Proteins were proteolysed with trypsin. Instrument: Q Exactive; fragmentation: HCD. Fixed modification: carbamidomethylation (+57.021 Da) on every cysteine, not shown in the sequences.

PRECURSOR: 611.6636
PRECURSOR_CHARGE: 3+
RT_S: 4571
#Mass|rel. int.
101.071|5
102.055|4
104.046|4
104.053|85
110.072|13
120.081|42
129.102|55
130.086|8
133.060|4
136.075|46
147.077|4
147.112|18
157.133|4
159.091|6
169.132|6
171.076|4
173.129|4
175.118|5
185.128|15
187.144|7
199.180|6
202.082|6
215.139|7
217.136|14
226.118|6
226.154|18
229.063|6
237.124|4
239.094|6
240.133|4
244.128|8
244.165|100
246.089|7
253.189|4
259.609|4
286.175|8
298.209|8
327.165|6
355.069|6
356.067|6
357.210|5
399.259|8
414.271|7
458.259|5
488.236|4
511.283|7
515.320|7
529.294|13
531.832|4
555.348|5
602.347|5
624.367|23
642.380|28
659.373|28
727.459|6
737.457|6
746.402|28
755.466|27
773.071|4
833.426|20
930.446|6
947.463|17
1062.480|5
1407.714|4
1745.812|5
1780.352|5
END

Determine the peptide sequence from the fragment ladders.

From precursor m/z 611.6636 and charge 3+, the neutral mass comes to 1831.969 Da.

In the y series, reading runs from the C-terminus and begins at water plus a proton (19.018):
y1 147.112: +128.094 = K
y2 244.165: +97.053 = P
y4 414.271: +170.106 = a gap, perhaps A + V, or G + L/I
y5 515.320: +101.049 = T
y6 602.347: +87.027 = S
y7 659.373: +57.026 = G
y8 746.402: +87.029 = S
y9 833.426: +87.024 = S
y10 947.463: +114.037 = N
Remaining mass between the last y ion and MH+: 885.51 = an unread stretch

b series | from N-terminus | start H+ (1.007):
b2 244.128: +243.121 = a gap, perhaps D + K, or G + W, or R + S
b4 458.259: +214.131 = a gap, perhaps L/I + T
b5 529.294: +71.035 = A
b6 642.380: +113.086 = L/I
b7 755.466: +113.086 = L/I

Between the cleavages of b 755.466 and y 947.463, by the precursor mass: 131.05 = M

So far the sequence reads {243.121}{214.131}ALLMNSSGST{170.106}PK, with masses in place of the unread parts. L = Leu or Ile.

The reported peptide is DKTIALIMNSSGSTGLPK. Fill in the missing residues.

The gap of 243.121 is DK, calculated 243.122.
The gap of 214.131 is TI, calculated 214.132.
The gap of 170.106 is GL, calculated 170.106.
Peptide mass: 1831.971 Da (calculated).

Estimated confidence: very high
Peaks accounted for:
147.112,y1
244.165,y2
414.271,y4
515.320,y5
602.347,y6
659.373,y7
746.402,y8
833.426,y9
947.463,y10
244.128,b2
458.259,b4
529.294,b5
642.380,b6
755.466,b7
129.102,y1-H2O
130.086,y1-NH3
226.154,y2-H2O
930.446,y10-NH3
226.118,b2-H2O
327.165,b3-H2O
511.283,b5-H2O
624.367,b6-H2O
737.457,b7-H2O
157.133,IA-CO internal
185.128,IA internal
187.144,TI-CO internal
202.082,NS internal
215.139,TI internal
246.089,MN internal
286.175,TIA internal
298.209,IAL internal
399.259,TIAL internal
104.053,imm. M